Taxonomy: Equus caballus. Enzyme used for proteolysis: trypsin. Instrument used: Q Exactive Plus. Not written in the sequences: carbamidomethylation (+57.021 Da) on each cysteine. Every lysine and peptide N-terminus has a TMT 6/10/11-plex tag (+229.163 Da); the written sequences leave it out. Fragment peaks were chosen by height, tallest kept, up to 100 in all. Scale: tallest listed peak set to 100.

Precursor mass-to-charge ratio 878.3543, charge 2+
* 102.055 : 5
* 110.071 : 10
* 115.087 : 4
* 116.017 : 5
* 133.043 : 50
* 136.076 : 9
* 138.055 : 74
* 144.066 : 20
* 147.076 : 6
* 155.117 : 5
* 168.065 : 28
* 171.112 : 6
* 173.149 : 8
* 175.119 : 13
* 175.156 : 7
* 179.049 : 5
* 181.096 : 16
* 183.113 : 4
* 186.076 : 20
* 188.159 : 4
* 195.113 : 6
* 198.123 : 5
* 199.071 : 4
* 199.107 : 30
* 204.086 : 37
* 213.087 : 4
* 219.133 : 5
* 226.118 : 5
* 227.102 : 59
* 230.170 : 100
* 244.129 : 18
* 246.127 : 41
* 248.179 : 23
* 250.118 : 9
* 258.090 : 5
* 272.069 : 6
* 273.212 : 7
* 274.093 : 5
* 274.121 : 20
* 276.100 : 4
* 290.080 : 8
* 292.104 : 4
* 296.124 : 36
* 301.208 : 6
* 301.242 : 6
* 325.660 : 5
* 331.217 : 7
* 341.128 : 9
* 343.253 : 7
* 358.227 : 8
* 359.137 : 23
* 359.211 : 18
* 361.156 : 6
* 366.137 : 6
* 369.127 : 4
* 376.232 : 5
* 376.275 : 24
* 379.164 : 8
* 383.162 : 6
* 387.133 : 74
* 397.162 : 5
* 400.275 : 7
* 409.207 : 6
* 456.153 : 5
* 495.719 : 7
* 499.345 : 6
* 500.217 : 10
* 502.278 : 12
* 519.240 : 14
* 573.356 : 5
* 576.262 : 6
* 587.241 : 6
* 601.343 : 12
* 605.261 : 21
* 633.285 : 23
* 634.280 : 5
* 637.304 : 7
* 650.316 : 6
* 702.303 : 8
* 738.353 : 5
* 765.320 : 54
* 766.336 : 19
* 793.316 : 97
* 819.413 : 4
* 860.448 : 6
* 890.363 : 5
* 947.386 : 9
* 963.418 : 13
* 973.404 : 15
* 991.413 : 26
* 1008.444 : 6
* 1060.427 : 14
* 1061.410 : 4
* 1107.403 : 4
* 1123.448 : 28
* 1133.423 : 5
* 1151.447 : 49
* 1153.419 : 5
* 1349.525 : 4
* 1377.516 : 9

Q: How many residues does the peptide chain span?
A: 13 residues.

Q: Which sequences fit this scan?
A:
#1 ECGGCPTCPECLS: 99%

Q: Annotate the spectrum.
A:
102.055  E immonium
133.043  C(cam) immonium
219.133  y2
230.170  whole tag
331.217  a1
341.128  internal CPT-H2O
359.137  internal CPT
359.211  b1
361.156  y3-H2O
379.164  y3
387.133  internal CPE
500.217  internal PECL
519.240  b2
576.262  b3
587.241  y5-H2O
605.261  y5
633.285  b4
765.320  a5
793.316  b5
890.363  b6
963.418  a7
973.404  b7-H2O
991.413  b7
1123.448  a8
1133.423  b8-H2O
1151.447  b8